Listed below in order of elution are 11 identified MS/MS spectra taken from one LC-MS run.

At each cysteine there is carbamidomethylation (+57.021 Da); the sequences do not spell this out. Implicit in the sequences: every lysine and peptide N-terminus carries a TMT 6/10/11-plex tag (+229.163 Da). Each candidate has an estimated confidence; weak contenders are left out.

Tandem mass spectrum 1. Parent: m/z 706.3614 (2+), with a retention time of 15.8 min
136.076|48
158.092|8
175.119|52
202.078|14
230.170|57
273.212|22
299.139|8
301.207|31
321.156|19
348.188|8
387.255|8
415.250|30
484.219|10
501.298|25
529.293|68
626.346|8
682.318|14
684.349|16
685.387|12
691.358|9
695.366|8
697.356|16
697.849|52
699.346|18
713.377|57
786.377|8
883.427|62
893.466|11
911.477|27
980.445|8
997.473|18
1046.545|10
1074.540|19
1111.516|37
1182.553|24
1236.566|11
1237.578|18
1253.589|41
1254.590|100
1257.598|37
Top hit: ANNPSPTYYR, 0.99
Modifications: only the fixed ones; Mass error: -0.9 ppm; Intensity explained: 73%; Protein: Carboxypeptidase regulatory-like domain-containing protein (EU348_17620, A0A411DRC8); Stretches of unproven order: P6-T7
Explained peaks: y1 = 175.119, y5 = 699.346, y6 = 786.377, y7 = 883.427, y8 = 997.473, y9 = 1111.516, b1 = 301.207, b2 = 415.250, b3 = 529.293, b4 = 626.346, b5 = 713.377, b7 = 911.477, b8 = 1074.540, y1-NH3 = 158.092, y2-NH3 = 321.156, y3-NH3 = 484.219, y5-NH3 = 682.318, y8-NH3 = 980.445, b5-H2O = 695.366, b7-H2O = 893.466, a1 = 273.212, a2 = 387.255, a3 = 501.298, a5 = 685.387, a8 = 1046.545, prec-H2O 2+ = 697.356, prec-NH3 2+ = 697.849, imm Y = 136.076, tag ion = 230.170

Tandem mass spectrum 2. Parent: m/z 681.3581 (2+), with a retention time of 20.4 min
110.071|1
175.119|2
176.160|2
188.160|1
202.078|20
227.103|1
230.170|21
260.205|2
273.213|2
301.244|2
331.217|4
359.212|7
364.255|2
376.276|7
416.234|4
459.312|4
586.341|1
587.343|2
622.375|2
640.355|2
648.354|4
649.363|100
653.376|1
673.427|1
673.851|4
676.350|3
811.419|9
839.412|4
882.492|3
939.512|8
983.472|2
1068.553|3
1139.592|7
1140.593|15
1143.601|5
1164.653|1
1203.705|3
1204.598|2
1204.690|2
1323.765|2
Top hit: EGPYYM(+15.99)K, 0.90
Modifications: oxidation on M6; Mass error: -6.3 ppm; Intensity explained: 67%; Stretches of unproven order: P3-Y4
Explained peaks: y1 = 376.276, b1 = 359.212, b2 = 416.234, b4 = 676.350, b5 = 839.412, y2-CH4SO = 459.312, y3-CH4SO = 622.375, y5-CH4SO = 882.492, y6-CH4SO = 939.512, a1 = 331.217, a4 = 648.354, a5 = 811.419, prec-CH4SO 2+ = 649.363, tag ion = 230.170

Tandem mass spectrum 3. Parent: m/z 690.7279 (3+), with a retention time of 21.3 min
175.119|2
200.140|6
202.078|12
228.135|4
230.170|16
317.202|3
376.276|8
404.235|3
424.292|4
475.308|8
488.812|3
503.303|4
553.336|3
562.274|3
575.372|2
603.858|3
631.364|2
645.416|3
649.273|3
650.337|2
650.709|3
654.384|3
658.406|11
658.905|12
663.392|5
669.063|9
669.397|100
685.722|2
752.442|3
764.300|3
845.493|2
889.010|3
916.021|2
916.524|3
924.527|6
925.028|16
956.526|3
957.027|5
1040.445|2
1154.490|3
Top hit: SSVM(+15.99)ITTEENKK, 0.99
Modifications: oxidation on M4; Mass error: -1.4 ppm; Intensity explained: 55%; Protein: MBL fold metallo-hydrolase (EG352_21405, A0AAD0Z0Q2); Stretches of unproven order: N10-K11
Explained peaks: y1 = 376.276, y3 2+ = 424.292, y4 2+ = 488.812, y5 2+ = 553.336, y6 2+ = 603.858, y7 2+ = 654.384, b1 = 317.202, b2 = 404.235, b3 = 503.303, b4 = 650.337, a3 = 475.308, prec-CH4SO 3+ = 669.397, tag ion = 230.170

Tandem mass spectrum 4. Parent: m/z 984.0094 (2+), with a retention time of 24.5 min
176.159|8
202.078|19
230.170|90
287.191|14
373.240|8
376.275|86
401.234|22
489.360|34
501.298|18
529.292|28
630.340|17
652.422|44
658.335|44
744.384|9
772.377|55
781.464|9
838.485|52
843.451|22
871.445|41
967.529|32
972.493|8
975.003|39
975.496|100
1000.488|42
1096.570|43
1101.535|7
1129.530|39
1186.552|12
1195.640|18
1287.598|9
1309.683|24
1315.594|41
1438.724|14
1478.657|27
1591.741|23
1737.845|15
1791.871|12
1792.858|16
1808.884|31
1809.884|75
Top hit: GNQENVEEGEYLK, 0.99
Modifications: only the fixed ones; Mass error: -0.3 ppm; Intensity explained: 86%; Protein: Membrane protein insertase YidC (yidC, A0A411DKB3); Stretches of unproven order: none
Explained peaks: y1 = 376.275, y2 = 489.360, y3 = 652.422, y4 = 781.464, y5 = 838.485, y6 = 967.529, y7 = 1096.570, y8 = 1195.640, y9 = 1309.683, y10 = 1438.724, b1 = 287.191, b2 = 401.234, b3 = 529.292, b4 = 658.335, b5 = 772.377, b6 = 871.445, b7 = 1000.488, b8 = 1129.530, b9 = 1186.552, b10 = 1315.594, b11 = 1478.657, b12 = 1591.741, a2 = 373.240, a3 = 501.298, a4 = 630.340, a5 = 744.384, a6 = 843.451, a7 = 972.493, a8 = 1101.535, a10 = 1287.598, prec-H2O 2+ = 975.003, prec-NH3 2+ = 975.496, tag ion = 230.170

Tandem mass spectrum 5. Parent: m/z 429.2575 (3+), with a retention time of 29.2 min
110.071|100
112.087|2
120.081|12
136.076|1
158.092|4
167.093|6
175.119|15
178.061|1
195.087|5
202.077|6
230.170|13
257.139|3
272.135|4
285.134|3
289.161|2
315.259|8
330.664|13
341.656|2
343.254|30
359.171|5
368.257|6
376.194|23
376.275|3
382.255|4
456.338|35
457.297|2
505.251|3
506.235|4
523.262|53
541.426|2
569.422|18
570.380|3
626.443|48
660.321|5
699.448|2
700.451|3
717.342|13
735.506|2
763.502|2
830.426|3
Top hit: LILGHFSNR, 0.99
Modifications: only the fixed ones; Mass error: +0.1 ppm; Intensity explained: 94%; Stretches of unproven order: none
Explained peaks: y1 = 175.119, y2 = 289.161, y3 = 376.194, y4 = 523.262, y5 = 660.321, y5 2+ = 330.664, y6 = 717.342, y6 2+ = 359.171, y7 = 830.426, b1 = 343.254, b2 = 456.338, b3 = 569.422, b4 = 626.443, b5 = 763.502, b5 2+ = 382.255, y1-NH3 = 158.092, y2-NH3 = 272.135, y4-H2O = 505.251, y4-NH3 = 506.235, a1 = 315.259, a3 = 541.426, a5 = 735.506, internal GH-CO = 167.093, internal GH = 195.087, internal HF-CO = 257.139, internal HF = 285.134, imm H = 110.071, imm R-NH3 = 112.087, imm F = 120.081, tag ion = 230.170

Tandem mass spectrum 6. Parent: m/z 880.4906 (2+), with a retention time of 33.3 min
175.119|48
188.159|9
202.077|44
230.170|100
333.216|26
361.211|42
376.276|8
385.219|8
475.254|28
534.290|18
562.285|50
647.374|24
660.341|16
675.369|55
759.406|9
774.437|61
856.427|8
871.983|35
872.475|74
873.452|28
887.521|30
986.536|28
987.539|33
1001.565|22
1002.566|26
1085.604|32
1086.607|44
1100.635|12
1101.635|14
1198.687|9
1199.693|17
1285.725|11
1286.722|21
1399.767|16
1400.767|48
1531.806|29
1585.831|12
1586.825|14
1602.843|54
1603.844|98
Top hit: MNSIVINVGNSNIR, 0.99
Modifications: only the fixed ones; Mass error: +3.0 ppm; Intensity explained: 60%; Protein: Type III pantothenate kinase (coaX, A0A0N0IWV3); Stretches of unproven order: G9-I13
Explained peaks: y1 = 175.119, y6 = 660.341, y7 = 759.406, y8 = 873.452, y9 = 986.536, y10 = 1085.604, y11 = 1198.687, y12 = 1285.725, y13 = 1399.767, b1 = 361.211, b2 = 475.254, b3 = 562.285, b4 = 675.369, b5 = 774.437, b6 = 887.521, b7 = 1001.565, b8 = 1100.635, y3-NH3 = 385.219, y8-NH3 = 856.427, a1 = 333.216, a3 = 534.290, a4 = 647.374, tag ion = 230.170, y9 13C = 987.539, b7 13C = 1002.566, b8 13C = 1101.635

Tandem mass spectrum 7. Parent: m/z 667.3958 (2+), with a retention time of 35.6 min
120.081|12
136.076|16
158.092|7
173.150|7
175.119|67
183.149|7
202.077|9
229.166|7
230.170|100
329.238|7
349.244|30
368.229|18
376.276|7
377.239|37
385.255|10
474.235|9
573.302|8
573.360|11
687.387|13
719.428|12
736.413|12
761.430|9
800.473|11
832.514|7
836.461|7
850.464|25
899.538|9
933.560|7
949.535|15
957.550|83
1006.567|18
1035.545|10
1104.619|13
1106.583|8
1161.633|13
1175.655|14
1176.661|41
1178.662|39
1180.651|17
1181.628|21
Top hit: FPVYNVPIR, 0.99
Modifications: only the fixed ones; Mass error: +1.0 ppm; Intensity explained: 59%; Protein: TonB-dependent receptor (EU348_05590, A0A411DJZ5); Stretches of unproven order: P2-V3, Y4-N5, P7-I8
Explained peaks: y1 = 175.119, y3 = 385.255, y6 = 761.430, y8 = 957.550, b1 = 377.239, b3 = 573.360, b5 = 850.464, b6 = 949.535, y1-NH3 = 158.092, y3-NH3 = 368.229, a1 = 349.244, internal PVYN = 474.235, internal PVYNV = 573.302, imm F = 120.081, imm Y = 136.076, tag ion = 230.170

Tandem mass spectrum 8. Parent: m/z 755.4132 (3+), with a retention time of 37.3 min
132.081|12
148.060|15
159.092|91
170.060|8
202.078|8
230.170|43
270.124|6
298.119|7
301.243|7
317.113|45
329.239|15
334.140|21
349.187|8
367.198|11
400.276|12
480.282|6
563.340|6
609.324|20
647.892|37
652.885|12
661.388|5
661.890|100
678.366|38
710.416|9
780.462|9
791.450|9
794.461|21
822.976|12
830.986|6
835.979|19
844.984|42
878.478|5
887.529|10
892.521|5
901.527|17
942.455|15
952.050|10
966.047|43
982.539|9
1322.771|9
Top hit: VAYDISSKPPATIEWE, 0.99
Modifications: only the fixed ones; Mass error: +1.6 ppm; Intensity explained: 75%; Stretches of unproven order: S7-K8, P10-A11
Explained peaks: y1 = 148.060, y2 = 334.140, y8 = 942.455, b1 = 329.239, b2 = 400.276, b3 = 563.340, b4 = 678.366, b5 = 791.450, b6 = 878.478, b8 = 1322.771, b8 2+ = 661.890, b9 2+ = 710.416, b11 2+ = 794.461, b12 2+ = 844.984, b13 2+ = 901.527, b14 2+ = 966.047, b8-H2O 2+ = 652.885, b12-H2O 2+ = 835.979, b13-H2O 2+ = 892.521, a1 = 301.243, internal PPAT = 367.198, internal PPATI = 480.282, internal PPATIE = 609.324, imm W = 159.092, tag ion = 230.170

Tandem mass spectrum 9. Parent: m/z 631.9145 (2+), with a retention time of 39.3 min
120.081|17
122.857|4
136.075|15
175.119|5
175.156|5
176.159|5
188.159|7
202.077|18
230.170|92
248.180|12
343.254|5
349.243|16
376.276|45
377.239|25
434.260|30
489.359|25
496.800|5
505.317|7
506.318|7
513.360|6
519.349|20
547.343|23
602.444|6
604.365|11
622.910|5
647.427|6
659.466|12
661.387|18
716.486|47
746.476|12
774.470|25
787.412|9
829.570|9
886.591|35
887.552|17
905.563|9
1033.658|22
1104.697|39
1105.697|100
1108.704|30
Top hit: FGIGGILK, 0.99
Modifications: only the fixed ones; Mass error: -1.5 ppm; Intensity explained: 61%; Stretches of unproven order: none
Explained peaks: y1 = 376.276, y2 = 489.359, y3 = 602.444, y4 = 659.466, y5 = 716.486, y6 = 829.570, y7 = 886.591, b1 = 377.239, b2 = 434.260, b3 = 547.343, b4 = 604.365, b5 = 661.387, b6 = 774.470, b7 = 887.552, a1 = 349.243, a3 = 519.349, a6 = 746.476, prec-H2O 2+ = 622.910, imm F = 120.081, tag ion = 230.170

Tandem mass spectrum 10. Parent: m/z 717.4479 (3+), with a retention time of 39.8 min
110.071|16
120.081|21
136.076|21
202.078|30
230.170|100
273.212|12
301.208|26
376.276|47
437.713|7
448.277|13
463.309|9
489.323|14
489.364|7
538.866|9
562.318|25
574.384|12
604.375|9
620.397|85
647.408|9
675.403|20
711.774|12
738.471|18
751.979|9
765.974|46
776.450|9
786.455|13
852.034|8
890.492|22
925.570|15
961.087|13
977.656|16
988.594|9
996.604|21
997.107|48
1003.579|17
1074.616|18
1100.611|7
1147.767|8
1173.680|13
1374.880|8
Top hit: AFNITGGLAVKPFK, 0.99
Modifications: only the fixed ones; Mass error: -0.6 ppm; Intensity explained: 71%; Protein: TonB-dependent receptor (EU348_04870, A0A411DJK7); Stretches of unproven order: P12-F13
Explained peaks: y1 = 376.276, y3 = 620.397, y4 = 977.656, y5 2+ = 538.866, y6 = 1147.767, y6 2+ = 574.384, y9 = 1374.880, y10 2+ = 738.471, y12 2+ = 852.034, y13 2+ = 925.570, b1 = 301.208, b2 = 448.277, b3 = 562.318, b4 = 675.403, b5 = 776.450, b7 = 890.492, b8 = 1003.579, b9 = 1074.616, b10 = 1173.680, b11 2+ = 765.974, a1 = 273.212, a4 = 647.408, prec-NH3 3+ = 711.774, imm F = 120.081, tag ion = 230.170

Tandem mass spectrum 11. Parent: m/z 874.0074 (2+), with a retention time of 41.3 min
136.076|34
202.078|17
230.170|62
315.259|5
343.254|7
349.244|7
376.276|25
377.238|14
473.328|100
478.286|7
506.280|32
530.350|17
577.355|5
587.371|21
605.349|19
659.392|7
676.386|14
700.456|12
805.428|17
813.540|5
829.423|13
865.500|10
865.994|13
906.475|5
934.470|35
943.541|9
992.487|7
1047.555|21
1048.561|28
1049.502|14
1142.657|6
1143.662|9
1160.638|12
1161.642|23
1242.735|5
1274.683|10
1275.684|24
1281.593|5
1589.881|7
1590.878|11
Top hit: FEVAEEILNPK, 0.99
Modifications: only the fixed ones; Mass error: +1.9 ppm; Intensity explained: 66%; Protein: Transcriptional regulator (EU348_21600, A0A411DT96); Stretches of unproven order: none
Explained peaks: y1 = 376.276, y2 = 473.328, y3 = 587.371, y4 = 700.456, y5 = 813.540, y8 = 1142.657, b1 = 377.238, b2 = 506.280, b3 = 605.349, b4 = 676.386, b5 = 805.428, b6 = 934.470, b7 = 1047.555, b8 = 1160.638, b9 = 1274.683, a1 = 349.244, a2 = 478.286, a3 = 577.355, a6 = 906.475, prec-NH3 2+ = 865.500, tag ion = 230.170, prec-NH3 2+ 13C = 865.994, y8 13C = 1143.662

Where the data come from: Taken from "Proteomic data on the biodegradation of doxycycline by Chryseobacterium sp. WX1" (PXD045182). Source organism: Chryseobacterium sp. P567. A doxycycline-degrading bacterium, Chryseobacterium sp. WX1, was studied to understand the molecular basis of doxycycline degradation. Cells were grown in triplicate in degradation medium with or without doxycycline (50 mg/L) for 24 h, and proteomes were compared by TMT-labelled quantitative proteomics, with the pooled TMT sample fractionated into 14 runs. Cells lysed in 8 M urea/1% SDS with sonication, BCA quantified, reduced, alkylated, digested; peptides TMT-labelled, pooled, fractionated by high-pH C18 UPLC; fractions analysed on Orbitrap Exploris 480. Sample conditions: strain: WX1; material: cells; time: 24 h; medium: doxycycline degradation medium. Proteolytic enzyme: trypsin. The fragmentation method was HCD, and the measurements were made on Orbitrap Exploris 480.